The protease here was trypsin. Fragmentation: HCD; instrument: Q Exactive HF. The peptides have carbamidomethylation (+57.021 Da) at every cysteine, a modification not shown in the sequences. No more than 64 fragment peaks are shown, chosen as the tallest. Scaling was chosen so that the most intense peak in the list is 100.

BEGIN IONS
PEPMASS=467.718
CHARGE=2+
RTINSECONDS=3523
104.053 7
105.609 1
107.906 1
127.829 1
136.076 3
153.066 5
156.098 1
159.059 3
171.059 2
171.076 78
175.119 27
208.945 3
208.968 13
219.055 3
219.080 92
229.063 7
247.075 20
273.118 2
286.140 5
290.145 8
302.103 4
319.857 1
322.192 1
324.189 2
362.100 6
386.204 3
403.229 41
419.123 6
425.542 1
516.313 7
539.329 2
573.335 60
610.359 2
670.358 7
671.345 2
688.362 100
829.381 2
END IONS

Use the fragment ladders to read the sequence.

The precursor ion (m/z 467.718, charge 2+) has a neutral mass of 933.421 Da.

The y series goes from the C-terminus, and its starting value is water plus a proton (19.018):
y1 175.119: +156.101 = R
y2 290.145: +115.026 = D
y3 403.229: +113.084 = L/I
y4 516.313: +113.084 = L/I
y5 573.335: +57.022 = G
y6 688.362: +115.027 = D
Difference between MH+ and the last y ion: 246.07 = a gap (could be D + M, in either order)

Take a proton (1.007) as the start and read the b series from the N-terminus:
b2 247.075: +246.068 = a gap (could be D + M, in either order)
b3 362.100: +115.025 = D
b4 419.123: +57.023 = G

Result: [246.068]DGLLDR, incomplete where a mass is shown. Leu and Ile weigh the same, so both are written L.

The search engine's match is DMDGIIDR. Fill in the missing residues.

246.068 = DM (calculated 246.067)
The peptide's calculated mass is 933.423 Da.

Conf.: 0.99
Interpreted peaks: 104.053 -> imm. M; 175.119 -> y1; 219.080 -> a2; 229.063 -> b2-H2O; 247.075 -> b2; 273.118 -> y2-NH3; 286.140 -> int. DGI; 290.145 -> y2; 362.100 -> b3; 386.204 -> y3-NH3; 403.229 -> y3; 419.123 -> b4; 516.313 -> y4; 573.335 -> y5; 670.358 -> y6-H2O; 688.362 -> y6